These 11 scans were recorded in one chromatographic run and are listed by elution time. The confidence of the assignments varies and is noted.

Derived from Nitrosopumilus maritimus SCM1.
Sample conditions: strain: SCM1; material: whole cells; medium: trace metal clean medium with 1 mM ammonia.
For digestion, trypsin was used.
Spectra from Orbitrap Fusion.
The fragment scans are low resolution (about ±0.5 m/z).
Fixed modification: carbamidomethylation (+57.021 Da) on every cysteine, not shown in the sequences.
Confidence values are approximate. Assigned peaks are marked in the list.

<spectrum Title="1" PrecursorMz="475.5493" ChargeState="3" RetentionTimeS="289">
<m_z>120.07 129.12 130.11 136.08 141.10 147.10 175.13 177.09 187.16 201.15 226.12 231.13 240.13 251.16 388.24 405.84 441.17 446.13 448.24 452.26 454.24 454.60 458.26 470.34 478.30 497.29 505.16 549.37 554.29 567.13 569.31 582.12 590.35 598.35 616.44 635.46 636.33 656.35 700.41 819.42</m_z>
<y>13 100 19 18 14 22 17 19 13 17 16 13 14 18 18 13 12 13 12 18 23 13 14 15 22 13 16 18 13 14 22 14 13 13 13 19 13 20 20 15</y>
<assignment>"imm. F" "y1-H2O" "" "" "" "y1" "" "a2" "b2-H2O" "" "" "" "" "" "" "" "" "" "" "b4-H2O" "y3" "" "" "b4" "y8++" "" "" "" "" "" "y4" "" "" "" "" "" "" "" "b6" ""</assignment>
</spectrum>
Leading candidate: GFKHETGVDCM(+15.99)K (very likely, 90%)
Modified residues: oxidation on M11 | Monoisotopic mass: 1423.6224 Da | Protein match: succinate dehydrogenase (Nmar_0258, A9A326) | Residues: 296-307 | Order not shown by the fragments: G1-H4, E5-T6, G7-V8, C10-M11

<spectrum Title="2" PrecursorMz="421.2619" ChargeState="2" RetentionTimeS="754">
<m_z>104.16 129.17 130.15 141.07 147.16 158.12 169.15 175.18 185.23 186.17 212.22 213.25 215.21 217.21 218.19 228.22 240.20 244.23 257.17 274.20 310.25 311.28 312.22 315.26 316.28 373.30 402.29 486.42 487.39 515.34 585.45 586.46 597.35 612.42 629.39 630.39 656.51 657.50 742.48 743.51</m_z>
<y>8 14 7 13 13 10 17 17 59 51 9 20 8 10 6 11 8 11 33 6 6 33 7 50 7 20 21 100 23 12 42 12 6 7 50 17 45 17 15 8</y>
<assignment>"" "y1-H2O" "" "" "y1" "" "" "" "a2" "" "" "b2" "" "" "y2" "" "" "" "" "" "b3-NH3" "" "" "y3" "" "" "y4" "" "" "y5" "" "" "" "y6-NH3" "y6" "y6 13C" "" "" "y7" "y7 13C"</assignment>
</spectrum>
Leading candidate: VLNLSPAK (near certain, 99%)
Modified residues: none | Monoisotopic mass: 840.5069 Da | Protein match: Nucleic acid binding OB-fold tRNA/helicase-type (Nmar_0089, A9A128) | Residues: 82-89 | Order not shown by the fragments: none

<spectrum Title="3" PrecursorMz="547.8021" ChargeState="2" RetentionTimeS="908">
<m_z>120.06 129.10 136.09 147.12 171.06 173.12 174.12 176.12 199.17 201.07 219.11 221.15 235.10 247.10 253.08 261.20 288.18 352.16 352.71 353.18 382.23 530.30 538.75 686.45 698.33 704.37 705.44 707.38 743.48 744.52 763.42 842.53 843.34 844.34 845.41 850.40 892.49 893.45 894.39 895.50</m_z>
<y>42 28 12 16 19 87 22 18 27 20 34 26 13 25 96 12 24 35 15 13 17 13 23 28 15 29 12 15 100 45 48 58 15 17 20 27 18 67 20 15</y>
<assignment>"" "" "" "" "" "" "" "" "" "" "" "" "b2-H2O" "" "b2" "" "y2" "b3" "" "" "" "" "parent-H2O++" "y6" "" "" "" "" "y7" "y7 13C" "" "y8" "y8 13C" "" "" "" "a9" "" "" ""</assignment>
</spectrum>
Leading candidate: DHVGPTSILR (very likely, 90%)
Modified residues: none | Monoisotopic mass: 1093.5880 Da | Protein match: tRNA (5-methylaminomethyl-2-thiouridylate)-methyltransferase (Nmar_1725, A9A2U4) | Residues: 273-282 | Order not shown by the fragments: D1-H2, P5-I8, L9-R10

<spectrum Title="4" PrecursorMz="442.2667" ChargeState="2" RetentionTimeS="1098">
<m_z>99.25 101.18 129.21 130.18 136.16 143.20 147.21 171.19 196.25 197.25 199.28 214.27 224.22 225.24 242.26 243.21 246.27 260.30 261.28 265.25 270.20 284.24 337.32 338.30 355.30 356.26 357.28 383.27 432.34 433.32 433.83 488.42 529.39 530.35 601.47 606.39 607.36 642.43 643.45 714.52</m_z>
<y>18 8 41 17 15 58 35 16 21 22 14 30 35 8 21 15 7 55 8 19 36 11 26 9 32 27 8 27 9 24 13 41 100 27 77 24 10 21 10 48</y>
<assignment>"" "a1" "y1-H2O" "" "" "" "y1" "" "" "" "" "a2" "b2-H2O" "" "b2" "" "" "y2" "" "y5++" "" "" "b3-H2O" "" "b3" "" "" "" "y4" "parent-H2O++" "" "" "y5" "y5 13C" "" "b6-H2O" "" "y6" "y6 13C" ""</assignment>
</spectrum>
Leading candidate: QLIPGDIK (near certain, 99%)
Modified residues: none | Monoisotopic mass: 882.5175 Da | Protein match: Serine hydroxymethyltransferase (glyA, A9A3Y9) | Residues: 354-361 | Order not shown by the fragments: Q1-L2, G5-D6

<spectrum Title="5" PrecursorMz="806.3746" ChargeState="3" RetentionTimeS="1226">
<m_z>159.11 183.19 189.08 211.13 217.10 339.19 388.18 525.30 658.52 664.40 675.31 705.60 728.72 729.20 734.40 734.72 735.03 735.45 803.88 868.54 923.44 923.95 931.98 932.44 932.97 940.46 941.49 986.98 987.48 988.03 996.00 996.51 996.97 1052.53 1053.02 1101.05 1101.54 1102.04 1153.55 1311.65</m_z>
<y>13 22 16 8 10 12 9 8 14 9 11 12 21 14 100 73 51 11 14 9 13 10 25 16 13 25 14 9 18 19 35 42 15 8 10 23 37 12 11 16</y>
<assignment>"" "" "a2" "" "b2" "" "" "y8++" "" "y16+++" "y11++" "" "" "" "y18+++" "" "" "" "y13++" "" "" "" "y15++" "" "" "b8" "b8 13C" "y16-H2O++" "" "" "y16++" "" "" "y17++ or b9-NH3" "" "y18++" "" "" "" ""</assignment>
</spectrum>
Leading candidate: SEPIQQQEEVAEDRLCPTCK (very likely, 90%)
Modified residues: only the fixed ones | Monoisotopic mass: 2416.0999 Da | Protein match: Vitamin B12-dependent ribonucleotide reductase (Nmar_1627, A9A645) | Residues: 842-861 | Order not shown by the fragments: S1-E2, P3-I4, V10-E12, D13-K20

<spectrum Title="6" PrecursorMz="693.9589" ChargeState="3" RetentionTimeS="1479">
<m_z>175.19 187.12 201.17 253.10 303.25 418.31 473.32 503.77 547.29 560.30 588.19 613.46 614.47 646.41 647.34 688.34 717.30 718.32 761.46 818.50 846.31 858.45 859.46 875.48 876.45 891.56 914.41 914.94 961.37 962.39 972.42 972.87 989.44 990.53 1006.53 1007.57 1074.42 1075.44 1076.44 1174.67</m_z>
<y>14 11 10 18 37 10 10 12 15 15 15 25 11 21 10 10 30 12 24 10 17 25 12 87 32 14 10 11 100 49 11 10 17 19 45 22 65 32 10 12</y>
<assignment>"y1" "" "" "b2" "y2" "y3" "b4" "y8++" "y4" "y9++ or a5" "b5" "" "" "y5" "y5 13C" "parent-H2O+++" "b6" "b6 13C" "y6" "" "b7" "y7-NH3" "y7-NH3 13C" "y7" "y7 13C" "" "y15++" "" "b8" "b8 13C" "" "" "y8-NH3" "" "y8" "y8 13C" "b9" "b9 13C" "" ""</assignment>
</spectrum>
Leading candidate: HDGYDEEDLMNDVEDKR (near certain, 99%)
Modified residues: none | Monoisotopic mass: 2078.8487 Da | Protein match: PH domain-containing protein (Nmar_0006, A9A4Z7) | Residues: 72-88 | Order not shown by the fragments: H1-D2, G3-Y4

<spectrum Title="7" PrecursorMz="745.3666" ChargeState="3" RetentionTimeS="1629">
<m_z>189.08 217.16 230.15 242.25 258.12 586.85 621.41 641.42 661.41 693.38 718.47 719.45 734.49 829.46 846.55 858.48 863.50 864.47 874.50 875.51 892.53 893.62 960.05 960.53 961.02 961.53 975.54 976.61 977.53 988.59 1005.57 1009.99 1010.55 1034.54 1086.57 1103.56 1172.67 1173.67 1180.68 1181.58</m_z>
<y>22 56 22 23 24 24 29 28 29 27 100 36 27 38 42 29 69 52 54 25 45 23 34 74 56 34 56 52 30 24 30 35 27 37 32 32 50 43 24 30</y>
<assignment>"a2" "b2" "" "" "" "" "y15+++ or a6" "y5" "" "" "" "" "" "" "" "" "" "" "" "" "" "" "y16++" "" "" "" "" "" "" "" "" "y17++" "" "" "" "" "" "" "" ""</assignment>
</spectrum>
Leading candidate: TDVGFECVSIKDNKPFSYK (toss-up, 60%); alternatively another sequence or form (toss-up, 40%)

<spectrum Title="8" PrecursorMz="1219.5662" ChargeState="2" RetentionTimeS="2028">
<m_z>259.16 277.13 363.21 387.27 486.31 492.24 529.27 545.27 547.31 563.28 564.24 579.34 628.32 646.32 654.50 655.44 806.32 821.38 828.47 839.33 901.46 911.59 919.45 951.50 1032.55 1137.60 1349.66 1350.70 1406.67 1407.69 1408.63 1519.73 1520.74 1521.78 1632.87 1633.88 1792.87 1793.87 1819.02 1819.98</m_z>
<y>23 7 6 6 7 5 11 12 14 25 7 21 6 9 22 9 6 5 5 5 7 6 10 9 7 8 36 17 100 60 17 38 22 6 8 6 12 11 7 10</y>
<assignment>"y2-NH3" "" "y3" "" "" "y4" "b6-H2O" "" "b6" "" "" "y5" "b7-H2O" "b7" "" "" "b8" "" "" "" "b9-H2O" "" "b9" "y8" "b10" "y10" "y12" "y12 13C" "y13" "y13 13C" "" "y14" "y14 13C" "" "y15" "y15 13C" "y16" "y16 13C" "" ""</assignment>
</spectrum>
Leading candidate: VSSESGVCIIGPDADCLVSESTR (near certain, 99%)
Modified residues: only the fixed ones | Monoisotopic mass: 2437.1101 Da | Protein match: LTD domain-containing protein (Nmar_0616, A9A383) | Residues: 1005-1027 | Order not shown by the fragments: V1-G6, P12-D13, A14-D15, C16-V18, S21-R23

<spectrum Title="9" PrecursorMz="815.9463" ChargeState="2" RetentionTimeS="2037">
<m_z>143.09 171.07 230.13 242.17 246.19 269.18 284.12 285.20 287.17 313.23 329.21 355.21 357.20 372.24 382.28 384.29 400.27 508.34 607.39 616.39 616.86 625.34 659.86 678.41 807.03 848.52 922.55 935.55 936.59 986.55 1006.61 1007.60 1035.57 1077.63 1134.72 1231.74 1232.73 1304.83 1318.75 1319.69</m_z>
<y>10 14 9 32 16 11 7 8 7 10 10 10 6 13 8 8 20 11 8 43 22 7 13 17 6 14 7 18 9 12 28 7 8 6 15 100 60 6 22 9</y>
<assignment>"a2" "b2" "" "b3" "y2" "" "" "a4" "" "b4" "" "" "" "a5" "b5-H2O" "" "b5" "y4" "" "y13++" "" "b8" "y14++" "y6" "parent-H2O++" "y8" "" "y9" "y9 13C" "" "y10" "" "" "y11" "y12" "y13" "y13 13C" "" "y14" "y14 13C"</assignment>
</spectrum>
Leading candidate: GIAASPGAASGIAVFDVK (near certain, 99%)
Modified residues: none | Monoisotopic mass: 1629.8726 Da | Protein match: pyruvate, phosphate dikinase (Nmar_0951, A9A2D6) | Residues: 398-415 | Order not shown by the fragments: G1-I2, G11-I12, A13-V14, F15-D16, V17-K18

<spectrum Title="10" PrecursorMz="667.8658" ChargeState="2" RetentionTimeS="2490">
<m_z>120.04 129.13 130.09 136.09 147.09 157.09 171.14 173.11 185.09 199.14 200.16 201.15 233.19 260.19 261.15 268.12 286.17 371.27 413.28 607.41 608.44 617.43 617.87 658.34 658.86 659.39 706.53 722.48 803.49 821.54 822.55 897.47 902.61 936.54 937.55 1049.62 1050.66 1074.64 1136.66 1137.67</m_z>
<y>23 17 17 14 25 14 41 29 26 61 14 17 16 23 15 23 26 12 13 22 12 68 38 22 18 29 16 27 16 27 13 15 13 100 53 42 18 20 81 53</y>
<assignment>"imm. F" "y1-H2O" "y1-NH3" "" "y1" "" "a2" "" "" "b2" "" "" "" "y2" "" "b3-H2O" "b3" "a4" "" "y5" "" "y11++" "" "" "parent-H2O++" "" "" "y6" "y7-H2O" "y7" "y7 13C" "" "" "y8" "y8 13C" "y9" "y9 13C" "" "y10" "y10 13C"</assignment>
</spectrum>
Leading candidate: TPSIDVDFSLLK (near certain, 99%)
Modified residues: none | Monoisotopic mass: 1333.7129 Da | Protein match: Arginine--tRNA ligase (argS, A9A493) | Residues: 529-540 | Order not shown by the fragments: F8-L10

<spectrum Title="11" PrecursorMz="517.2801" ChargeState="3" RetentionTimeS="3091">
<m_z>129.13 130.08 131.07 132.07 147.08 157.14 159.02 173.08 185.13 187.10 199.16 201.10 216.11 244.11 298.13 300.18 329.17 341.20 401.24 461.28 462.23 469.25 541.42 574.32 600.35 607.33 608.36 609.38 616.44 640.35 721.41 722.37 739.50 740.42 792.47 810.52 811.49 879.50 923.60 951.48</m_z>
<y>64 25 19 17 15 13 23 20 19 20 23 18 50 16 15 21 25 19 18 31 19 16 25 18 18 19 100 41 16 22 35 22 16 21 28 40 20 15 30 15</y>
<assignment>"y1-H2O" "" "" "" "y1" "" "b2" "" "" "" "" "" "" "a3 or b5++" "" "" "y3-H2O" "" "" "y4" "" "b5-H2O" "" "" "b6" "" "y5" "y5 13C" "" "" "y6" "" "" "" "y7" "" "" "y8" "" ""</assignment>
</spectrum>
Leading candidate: ASLQSIASALFNEAK (near certain, 99%)
Modified residues: none | Monoisotopic mass: 1548.8148 Da | Protein match: NFACT RNA-binding domain-containing protein (Nmar_0055, A9A546) | Residues: 374-388 | Order not shown by the fragments: A1-S2, L3-I6, N12-A14